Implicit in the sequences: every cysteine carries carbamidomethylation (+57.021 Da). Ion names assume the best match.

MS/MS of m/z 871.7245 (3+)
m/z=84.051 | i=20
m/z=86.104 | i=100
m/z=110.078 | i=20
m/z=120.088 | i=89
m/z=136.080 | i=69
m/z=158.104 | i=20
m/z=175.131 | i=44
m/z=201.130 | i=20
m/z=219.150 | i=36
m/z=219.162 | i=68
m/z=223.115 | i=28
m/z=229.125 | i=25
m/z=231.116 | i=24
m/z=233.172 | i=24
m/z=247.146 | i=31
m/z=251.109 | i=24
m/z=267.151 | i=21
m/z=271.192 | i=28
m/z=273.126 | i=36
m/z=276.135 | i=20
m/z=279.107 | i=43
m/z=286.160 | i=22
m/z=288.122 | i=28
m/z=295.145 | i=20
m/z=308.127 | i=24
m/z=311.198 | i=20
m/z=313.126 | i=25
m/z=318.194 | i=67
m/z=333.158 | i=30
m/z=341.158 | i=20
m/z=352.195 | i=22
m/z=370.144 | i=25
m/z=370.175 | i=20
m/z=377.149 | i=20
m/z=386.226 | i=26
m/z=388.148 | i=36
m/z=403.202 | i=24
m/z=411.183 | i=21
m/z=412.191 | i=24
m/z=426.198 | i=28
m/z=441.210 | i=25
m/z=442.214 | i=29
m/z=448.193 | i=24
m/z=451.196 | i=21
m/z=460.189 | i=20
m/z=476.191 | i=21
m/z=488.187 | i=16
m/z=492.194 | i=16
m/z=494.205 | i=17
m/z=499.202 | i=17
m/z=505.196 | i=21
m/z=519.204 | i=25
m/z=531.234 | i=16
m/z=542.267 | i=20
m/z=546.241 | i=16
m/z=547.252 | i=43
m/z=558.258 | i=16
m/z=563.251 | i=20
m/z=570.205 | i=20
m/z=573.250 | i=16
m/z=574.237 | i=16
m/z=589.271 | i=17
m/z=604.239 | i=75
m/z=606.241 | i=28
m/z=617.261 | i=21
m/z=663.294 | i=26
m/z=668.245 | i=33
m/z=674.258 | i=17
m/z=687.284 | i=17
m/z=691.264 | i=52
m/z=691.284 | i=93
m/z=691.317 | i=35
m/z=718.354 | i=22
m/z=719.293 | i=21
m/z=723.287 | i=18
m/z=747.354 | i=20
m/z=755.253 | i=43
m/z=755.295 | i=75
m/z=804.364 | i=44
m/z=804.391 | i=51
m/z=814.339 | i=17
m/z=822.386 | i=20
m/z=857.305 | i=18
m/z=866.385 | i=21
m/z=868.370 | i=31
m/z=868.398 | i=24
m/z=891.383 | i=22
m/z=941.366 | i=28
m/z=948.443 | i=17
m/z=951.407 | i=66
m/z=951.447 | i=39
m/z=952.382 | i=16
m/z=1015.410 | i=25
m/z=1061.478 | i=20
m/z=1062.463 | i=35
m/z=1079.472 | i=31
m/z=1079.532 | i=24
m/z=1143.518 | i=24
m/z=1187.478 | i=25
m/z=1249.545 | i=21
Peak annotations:
451.196,y3+
668.245,y5+
755.295,y6+
868.370,y7+
1143.518,y9+
247.146,b2+
822.386,b9+
1187.478,b12+
691.284,y6-CH4SO+
563.251,y9-H2O++
951.447,y17-H2O++
804.364,b9-H2O+
891.383,b10-H2O+
219.150,a2+
Putative peptide: FVAFGGDGASYDIGLQFISGCM(+15.99)ER 0.90
Monoisotopic mass: 2612.1676 Da; Backbone bonds with an ion: 8 of 23; Observed mass: 2612.152 Da; Residues the ladder does not order: F1-V2, A3-A9, S10-D12, I13-L15, Q16-F17, G20-C21, M22-R24

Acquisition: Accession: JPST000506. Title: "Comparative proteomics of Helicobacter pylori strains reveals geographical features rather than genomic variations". The digestion used trypsin.